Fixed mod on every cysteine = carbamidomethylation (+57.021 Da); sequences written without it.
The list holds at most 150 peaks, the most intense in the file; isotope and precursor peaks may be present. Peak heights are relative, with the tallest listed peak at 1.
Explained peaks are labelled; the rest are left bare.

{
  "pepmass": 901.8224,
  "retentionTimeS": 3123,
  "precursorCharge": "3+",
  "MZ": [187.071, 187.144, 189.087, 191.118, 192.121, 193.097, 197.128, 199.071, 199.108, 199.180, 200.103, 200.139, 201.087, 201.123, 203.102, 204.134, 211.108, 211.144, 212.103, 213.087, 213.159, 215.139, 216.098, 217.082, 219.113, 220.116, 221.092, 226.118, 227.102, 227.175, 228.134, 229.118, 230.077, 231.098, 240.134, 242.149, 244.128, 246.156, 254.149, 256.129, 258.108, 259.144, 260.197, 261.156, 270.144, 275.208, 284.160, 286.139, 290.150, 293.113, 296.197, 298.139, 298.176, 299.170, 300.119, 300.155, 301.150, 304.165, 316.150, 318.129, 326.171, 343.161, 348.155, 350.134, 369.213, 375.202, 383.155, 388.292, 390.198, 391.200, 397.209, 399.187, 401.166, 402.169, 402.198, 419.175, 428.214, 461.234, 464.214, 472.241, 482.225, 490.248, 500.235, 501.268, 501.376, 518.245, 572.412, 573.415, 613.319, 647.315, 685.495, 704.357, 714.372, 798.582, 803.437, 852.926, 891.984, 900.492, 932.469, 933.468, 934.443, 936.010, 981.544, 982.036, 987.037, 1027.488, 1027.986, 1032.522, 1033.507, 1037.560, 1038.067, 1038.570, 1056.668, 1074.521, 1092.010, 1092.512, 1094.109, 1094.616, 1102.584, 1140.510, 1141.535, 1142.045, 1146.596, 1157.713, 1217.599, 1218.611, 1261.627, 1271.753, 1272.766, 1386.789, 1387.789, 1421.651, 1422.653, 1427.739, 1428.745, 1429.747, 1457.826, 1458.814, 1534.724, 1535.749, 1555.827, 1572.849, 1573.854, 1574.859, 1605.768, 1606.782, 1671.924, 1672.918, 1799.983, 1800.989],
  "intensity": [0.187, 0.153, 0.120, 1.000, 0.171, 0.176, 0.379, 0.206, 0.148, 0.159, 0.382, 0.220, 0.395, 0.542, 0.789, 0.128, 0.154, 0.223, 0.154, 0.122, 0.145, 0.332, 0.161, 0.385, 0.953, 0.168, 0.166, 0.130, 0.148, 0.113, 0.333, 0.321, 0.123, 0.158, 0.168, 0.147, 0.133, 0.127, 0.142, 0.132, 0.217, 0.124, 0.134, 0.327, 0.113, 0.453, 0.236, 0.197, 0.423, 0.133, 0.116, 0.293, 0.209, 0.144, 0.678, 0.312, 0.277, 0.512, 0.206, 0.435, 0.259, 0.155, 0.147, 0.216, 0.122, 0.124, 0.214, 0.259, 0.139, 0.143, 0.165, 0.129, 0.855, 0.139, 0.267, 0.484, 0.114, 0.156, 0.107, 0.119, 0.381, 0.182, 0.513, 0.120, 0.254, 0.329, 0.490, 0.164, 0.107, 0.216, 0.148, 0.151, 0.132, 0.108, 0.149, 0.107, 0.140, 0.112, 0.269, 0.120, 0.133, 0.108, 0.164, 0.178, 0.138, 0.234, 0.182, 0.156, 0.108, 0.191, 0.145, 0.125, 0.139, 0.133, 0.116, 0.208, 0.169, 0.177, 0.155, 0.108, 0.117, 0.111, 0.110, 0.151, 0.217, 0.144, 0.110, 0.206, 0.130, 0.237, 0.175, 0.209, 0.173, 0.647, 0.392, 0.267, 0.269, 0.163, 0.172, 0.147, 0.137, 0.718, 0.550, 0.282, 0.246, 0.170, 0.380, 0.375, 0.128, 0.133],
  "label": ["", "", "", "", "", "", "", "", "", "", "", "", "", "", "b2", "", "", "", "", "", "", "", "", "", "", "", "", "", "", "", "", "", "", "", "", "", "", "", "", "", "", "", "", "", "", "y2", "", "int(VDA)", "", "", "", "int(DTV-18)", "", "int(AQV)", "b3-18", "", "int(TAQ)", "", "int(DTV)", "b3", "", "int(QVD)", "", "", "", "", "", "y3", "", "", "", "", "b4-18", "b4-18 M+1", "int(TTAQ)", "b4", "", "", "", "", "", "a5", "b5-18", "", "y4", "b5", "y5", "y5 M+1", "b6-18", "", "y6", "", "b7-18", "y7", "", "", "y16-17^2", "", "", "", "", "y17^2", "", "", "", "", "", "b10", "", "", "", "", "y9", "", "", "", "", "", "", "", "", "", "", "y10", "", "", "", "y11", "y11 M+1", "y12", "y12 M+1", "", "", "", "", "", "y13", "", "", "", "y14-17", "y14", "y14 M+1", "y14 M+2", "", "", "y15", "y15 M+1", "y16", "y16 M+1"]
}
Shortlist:
* TTDTVITTAQVDADNTEELIALIKK (0.99)
PTMs: none | Formula: C116H199N29O44 | Calculated monoisotopic mass: 2702.4226 Da | Precursor mass error: +8.4 ppm | Cleavages seen: 19 of 24 | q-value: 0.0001 | Protein match: Carboxynorspermidine synthase (LYS1, C7GAJ7) | Protein positions: 50-74 | Observed mass: 2702.445 Da | Stretches of unproven order: I6-T8
Probably mixed in: GVFAPLDAVEVSEIEAR, charge 2, m/z 901.47; its peaks: 246.156 (y2), 304.165 (b3), 375.202 (b4), 704.357 (y6), 932.469 (y8), 1217.599 (y11), 1427.739 (b14)

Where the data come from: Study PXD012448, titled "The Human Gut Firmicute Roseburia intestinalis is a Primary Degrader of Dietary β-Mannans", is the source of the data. The sample originates from Roseburia intestinalis L1-82. Sample details: strain: L1-82; genome: PRJNA30005; medium: YCFA with 0.5% glucose; time: mid-exponential phase. Protease used: trypsin. The measurements used Q Exactive as the mass spectrometer and HCD for fragmentation.